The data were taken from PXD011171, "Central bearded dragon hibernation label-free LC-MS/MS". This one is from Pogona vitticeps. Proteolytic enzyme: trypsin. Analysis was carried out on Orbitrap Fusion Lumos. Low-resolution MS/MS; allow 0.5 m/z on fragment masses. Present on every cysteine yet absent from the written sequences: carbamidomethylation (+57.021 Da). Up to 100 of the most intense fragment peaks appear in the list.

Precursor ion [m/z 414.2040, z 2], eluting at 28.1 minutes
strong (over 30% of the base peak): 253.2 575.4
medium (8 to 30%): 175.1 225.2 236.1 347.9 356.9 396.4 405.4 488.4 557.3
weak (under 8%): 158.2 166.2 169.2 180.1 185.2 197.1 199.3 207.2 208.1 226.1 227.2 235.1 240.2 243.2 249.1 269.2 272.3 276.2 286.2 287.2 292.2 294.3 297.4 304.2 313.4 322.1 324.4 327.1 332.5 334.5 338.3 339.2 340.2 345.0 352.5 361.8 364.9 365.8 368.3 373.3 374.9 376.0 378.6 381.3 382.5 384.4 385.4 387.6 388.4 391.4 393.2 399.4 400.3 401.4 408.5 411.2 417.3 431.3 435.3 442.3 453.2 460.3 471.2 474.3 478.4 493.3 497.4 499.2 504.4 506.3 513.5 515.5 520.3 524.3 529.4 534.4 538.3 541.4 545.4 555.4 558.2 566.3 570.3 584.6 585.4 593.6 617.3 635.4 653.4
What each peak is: [(175.1, "y1 +R"), (304.2, "y2 +E"), (417.3, "y3 +L"), (488.4, "y4 +A"), (575.4, "y5 +S"), (356.9, "y6++ +H"), (253.2, "b2 +DH"), (340.2, "b3 +S"), (411.2, "b4 +A"), (524.3, "b5 +L"), (287.2, "y2-NH3"), (400.3, "y3-NH3"), (557.3, "y5-H2O"), (347.9, "y6-H2O++"), (235.1, "b2-H2O"), (322.1, "b3-H2O"), (393.2, "b4-H2O"), (225.2, "a2"), (405.4, "precursor-H2O++"), (558.2, "y5-H2O 13C")]
Peptide call: DHSALER (99%)
Chemical formula: C33H54N12O13
Monoisotopic mass: 826.3933 Da
Explained intensity: 64%
Cleavages seen: 6 of 6
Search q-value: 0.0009
Order taken from the database: none